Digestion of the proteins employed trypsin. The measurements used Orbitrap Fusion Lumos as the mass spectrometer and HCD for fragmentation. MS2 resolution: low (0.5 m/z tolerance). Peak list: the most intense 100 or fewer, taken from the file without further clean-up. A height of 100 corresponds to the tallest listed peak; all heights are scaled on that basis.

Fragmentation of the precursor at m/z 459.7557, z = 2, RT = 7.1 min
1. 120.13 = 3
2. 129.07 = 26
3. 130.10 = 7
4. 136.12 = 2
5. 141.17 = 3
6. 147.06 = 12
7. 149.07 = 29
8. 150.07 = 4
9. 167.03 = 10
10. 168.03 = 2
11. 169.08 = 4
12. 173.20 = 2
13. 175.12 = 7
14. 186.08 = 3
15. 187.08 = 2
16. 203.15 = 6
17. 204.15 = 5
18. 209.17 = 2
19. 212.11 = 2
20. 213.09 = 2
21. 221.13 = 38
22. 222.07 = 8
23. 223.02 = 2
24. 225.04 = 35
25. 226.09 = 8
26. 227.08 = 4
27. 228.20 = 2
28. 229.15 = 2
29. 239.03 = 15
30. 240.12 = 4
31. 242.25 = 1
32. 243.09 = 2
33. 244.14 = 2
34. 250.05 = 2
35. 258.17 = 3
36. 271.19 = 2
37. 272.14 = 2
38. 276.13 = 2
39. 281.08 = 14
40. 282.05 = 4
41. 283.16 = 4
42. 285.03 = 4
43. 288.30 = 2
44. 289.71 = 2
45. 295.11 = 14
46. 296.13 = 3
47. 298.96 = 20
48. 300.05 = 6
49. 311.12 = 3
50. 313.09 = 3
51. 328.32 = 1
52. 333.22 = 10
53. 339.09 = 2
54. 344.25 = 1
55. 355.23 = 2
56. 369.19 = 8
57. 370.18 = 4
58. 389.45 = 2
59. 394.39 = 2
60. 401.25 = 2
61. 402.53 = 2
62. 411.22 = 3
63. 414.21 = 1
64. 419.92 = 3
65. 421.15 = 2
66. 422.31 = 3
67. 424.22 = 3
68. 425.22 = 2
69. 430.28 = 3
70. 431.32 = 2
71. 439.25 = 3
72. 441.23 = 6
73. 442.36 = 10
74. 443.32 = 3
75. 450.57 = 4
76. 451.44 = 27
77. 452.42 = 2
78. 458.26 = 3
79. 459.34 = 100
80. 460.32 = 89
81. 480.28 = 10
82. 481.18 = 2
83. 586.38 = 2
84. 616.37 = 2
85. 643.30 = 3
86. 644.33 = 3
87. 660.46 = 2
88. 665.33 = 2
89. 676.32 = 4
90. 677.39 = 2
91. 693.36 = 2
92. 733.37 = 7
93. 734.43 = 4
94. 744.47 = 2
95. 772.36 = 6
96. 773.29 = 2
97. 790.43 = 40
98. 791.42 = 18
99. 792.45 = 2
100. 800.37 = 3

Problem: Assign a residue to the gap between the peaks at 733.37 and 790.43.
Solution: Observed 57.06, residue mass 57.02, matched to glycine (G).

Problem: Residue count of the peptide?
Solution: The peptide is 9 residues long.

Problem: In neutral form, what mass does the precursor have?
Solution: A neutral mass of 917.497 Da follows from (m/z − 1.00728) × 2.

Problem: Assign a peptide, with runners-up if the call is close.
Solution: KGGPVFGEK (prob. 99%)

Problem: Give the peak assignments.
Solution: 120.13: imm. F; 129.07: y1-H2O; 147.06: y1; 169.08: b2-NH3; 186.08: b2; 243.09: b3; 258.17: y2-H2O; 276.13: y2; 333.22: y3; 422.31: b5-NH3; 439.25: b5; 480.28: y4; 481.18: y4 isotope; 586.38: b6; 643.30: b7; 676.32: y6; 733.37: y7; 734.43: y7 isotope; 772.36: b8; 773.29: b8 isotope; 790.43: y8; 791.42: y8 isotope

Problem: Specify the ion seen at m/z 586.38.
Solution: The ion observed at m/z 586.38 is b6. It represents the first 6 residues (KGGPVF), charge 1+.